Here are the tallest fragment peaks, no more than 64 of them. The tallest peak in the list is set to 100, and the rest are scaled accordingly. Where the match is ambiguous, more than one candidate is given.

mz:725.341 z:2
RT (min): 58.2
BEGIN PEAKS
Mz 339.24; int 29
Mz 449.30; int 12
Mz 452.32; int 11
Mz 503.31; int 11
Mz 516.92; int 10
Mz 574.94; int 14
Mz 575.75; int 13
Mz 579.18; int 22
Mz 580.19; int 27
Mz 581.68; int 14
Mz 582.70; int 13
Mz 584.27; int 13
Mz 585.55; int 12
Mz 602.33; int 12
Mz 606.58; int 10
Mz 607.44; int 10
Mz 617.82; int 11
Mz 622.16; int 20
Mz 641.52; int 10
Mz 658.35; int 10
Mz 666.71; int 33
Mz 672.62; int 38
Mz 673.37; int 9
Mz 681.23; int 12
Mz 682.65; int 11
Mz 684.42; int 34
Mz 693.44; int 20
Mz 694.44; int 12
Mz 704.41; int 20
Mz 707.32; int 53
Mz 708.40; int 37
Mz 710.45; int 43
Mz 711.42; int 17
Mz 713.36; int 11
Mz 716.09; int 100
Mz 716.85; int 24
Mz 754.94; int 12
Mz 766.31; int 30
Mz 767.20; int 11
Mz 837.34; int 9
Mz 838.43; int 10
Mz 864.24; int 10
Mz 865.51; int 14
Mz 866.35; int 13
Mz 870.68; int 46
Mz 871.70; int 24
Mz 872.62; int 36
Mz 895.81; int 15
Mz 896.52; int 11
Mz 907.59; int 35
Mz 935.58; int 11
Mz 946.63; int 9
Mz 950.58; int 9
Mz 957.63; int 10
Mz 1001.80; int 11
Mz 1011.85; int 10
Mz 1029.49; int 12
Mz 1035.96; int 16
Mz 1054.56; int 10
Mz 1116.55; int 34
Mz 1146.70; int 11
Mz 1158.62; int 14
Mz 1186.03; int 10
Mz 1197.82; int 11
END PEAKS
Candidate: SFVDK(+8.01)VGESNNM(+15.99)V
Est. probability: 99%
Formula: C54[13C]6H96N14[15N]2O23S
Calculated mass: 1448.6697 Da
Explained intensity: 29%
Bonds covered: 6 of 12
Source protein: Vesicle transport protein GOT1B (Golt1b, Q9CR60)
Position in protein: 126-138
Organism: Mus musculus
Peaks accounted for:
BEGIN PEAKS
Mz 339.24; int 29; assignment ?
Mz 449.30; int 12; assignment b(4)
Mz 452.32; int 11; assignment ?
Mz 503.31; int 11; assignment ?
Mz 516.92; int 10; assignment ?
Mz 574.94; int 14; assignment ?
Mz 575.75; int 13; assignment ?
Mz 579.18; int 22; assignment ?
Mz 580.19; int 27; assignment y(5)
Mz 581.68; int 14; assignment ?
Mz 582.70; int 13; assignment ?
Mz 584.27; int 13; assignment ?
Mz 585.55; int 12; assignment ?
Mz 602.33; int 12; assignment ?
Mz 606.58; int 10; assignment ?
Mz 607.44; int 10; assignment ?
Mz 617.82; int 11; assignment ?
Mz 622.16; int 20; assignment ?
Mz 641.52; int 10; assignment ?
Mz 658.35; int 10; assignment ?
Mz 666.71; int 33; assignment ?
Mz 672.62; int 38; assignment ?
Mz 673.37; int 9; assignment ?
Mz 681.23; int 12; assignment ?
Mz 682.65; int 11; assignment ?
Mz 684.42; int 34; assignment b(6)
Mz 693.44; int 20; assignment ?
Mz 694.44; int 12; assignment ?
Mz 704.41; int 20; assignment ?
Mz 707.32; int 53; assignment ?
Mz 708.40; int 37; assignment ?
Mz 710.45; int 43; assignment ?
Mz 711.42; int 17; assignment ?
Mz 713.36; int 11; assignment ?
Mz 716.09; int 100; assignment precursor-H2O++
Mz 716.85; int 24; assignment ?
Mz 754.94; int 12; assignment ?
Mz 766.31; int 30; assignment y(7)
Mz 767.20; int 11; assignment y(7) isotope
Mz 837.34; int 9; assignment ?
Mz 838.43; int 10; assignment ?
Mz 864.24; int 10; assignment ?
Mz 865.51; int 14; assignment y(8)
Mz 866.35; int 13; assignment ?
Mz 870.68; int 46; assignment b(8)
Mz 871.70; int 24; assignment b(8) isotope
Mz 872.62; int 36; assignment ?
Mz 895.81; int 15; assignment ?
Mz 896.52; int 11; assignment ?
Mz 907.59; int 35; assignment ?
Mz 935.58; int 11; assignment ?
Mz 946.63; int 9; assignment ?
Mz 950.58; int 9; assignment ?
Mz 957.63; int 10; assignment b(9)
Mz 1001.80; int 11; assignment ?
Mz 1011.85; int 10; assignment ?
Mz 1029.49; int 12; assignment ?
Mz 1035.96; int 16; assignment ?
Mz 1054.56; int 10; assignment b(10)-NH3
Mz 1116.55; int 34; assignment y(10)
Mz 1146.70; int 11; assignment ?
Mz 1158.62; int 14; assignment ?
Mz 1186.03; int 10; assignment ?
Mz 1197.82; int 11; assignment ?
END PEAKS

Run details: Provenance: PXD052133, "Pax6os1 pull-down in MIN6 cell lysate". Sample species: Mus musculus. Sample conditions: strain: MIN6; material: cell lysate; treatment: RNA pull-down; bait: Pax6os1 (heavy) mixed with Slc16a1 3' UTR control (light). Proteins were subjected to digestion with trypsin. Fragmentation by CID; spectra measured on Orbitrap Fusion. Low-resolution MS/MS; allow 0.5 m/z on fragment masses.